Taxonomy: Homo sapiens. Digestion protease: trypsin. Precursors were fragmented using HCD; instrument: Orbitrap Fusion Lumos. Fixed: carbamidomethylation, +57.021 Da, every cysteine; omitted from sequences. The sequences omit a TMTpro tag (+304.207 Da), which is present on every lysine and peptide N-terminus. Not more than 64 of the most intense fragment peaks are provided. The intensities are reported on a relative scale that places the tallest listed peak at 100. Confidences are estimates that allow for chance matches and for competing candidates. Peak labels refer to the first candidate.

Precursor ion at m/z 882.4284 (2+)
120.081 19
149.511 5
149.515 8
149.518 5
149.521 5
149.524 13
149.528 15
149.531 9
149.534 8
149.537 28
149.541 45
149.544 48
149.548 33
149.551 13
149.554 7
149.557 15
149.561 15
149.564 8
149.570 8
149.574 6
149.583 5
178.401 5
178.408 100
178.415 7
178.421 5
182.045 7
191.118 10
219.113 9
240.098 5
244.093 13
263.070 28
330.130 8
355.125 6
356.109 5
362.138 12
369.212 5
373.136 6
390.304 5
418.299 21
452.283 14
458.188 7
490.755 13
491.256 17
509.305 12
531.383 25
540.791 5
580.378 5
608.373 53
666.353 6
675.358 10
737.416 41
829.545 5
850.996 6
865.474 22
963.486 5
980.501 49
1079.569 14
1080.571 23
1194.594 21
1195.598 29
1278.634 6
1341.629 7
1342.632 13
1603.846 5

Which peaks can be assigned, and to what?
- 452.283: b1
- 509.305: b2
- 608.373: b3
- 737.416: b4
- 865.474: b5
- 980.501: b6
- 1079.569: b7
- 1194.594: b8
- 1341.629: b9
- 580.378: a3
- 330.130: internal DVD
- 355.125: internal EQD-H2O
- 362.138: internal VDM(+15.99)
- 373.136: internal EQD
- 458.188: internal QDVD
- 120.081: imm F
- 1195.598: b8 iso1

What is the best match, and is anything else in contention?
FGVEQDVDM(+15.99)VFAS (prob. 0.99)

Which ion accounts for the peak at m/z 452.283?
At m/z 452.283 the ion is b1, which denotes the first residue (F), charge 1+.

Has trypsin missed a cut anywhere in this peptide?
No.

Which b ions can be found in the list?
b1, b2, b3, b4, b5, b6, b7, b8 and b9.

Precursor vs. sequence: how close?
Since the calculated m/z is 882.4277, the error works out to +0.8 ppm.